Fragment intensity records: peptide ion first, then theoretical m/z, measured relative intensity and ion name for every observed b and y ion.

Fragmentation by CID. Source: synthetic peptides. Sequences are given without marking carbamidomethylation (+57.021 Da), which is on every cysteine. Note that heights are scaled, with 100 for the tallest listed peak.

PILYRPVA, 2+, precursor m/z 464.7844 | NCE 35
- 211.144 (32) "b2"
- 286.176 (1) "y3"
- 324.228 (12) "b3"
- 416.258 (3) "y7²⁺"
- 420.261 (14) "b7²⁺"
- 442.277 (10) "y4"
- 487.292 (2) "b4"
- 605.341 (32) "y5"
- 643.393 (3) "b5"
- 718.425 (100) "y6"
- 831.509 (7) "y7"

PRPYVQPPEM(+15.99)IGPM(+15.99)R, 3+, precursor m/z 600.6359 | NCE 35
- 254.161 (4) "b2"
- 371.206 (16) "b6²⁺"
- 419.207 (5) "y3"
- 468.259 (2) "b8²⁺"
- 476.229 (8) "y4"
- 481.725 (1) "y8²⁺"
- 514.277 (3) "b4"
- 530.252 (100) "y9²⁺"
- 532.780 (3) "b9²⁺"
- 589.313 (7) "y5"
- 594.281 (2) "y10²⁺"
- 613.346 (7) "b5"
- 662.840 (10) "b11²⁺"
- 691.350 (4) "b12²⁺"
- 736.348 (3) "y6"
- 741.404 (51) "b6"
- 773.873 (13) "y13²⁺"
- 813.394 (2) "b14²⁺"
- 962.443 (5) "y8"
- 1059.496 (9) "y9"

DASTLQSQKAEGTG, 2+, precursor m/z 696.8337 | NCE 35
- 234.108 (7) "y3"
- 274.103 (1) "b3"
- 345.674 (6) "y7²⁺"
- 363.151 (7) "y4"
- 375.151 (2) "b4"
- 434.188 (6) "y5"
- 453.220 (2) "y9²⁺"
- 488.235 (19) "b5"
- 509.762 (1) "y10²⁺"
- 515.762 (5) "b10²⁺"
- 560.286 (5) "y11²⁺"
- 562.283 (19) "y6"
- 580.283 (31) "b11²⁺"
- 603.802 (15) "y12²⁺"
- 608.794 (20) "b12²⁺"
- 616.294 (20) "b6"
- 659.318 (100) "b13²⁺"
- 703.326 (5) "b7"
- 777.374 (38) "y8"
- 831.384 (14) "b8"
- 905.432 (30) "y9"
- 959.479 (12) "b9"
- 1018.516 (9) "y10"
- 1030.516 (30) "b10"
- 1119.564 (4) "y11"
- 1159.559 (65) "b11"
- 1216.580 (11) "b12"

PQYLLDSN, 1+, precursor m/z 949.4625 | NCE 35
- 389.182 (22) "b3"
- 448.204 (3) "y4"
- 502.266 (31) "b4"
- 561.288 (7) "y5"
- 615.350 (46) "b5"
- 724.351 (24) "y6"
- 730.377 (100) "b6"
- 817.409 (40) "b7"
- 852.410 (3) "y7"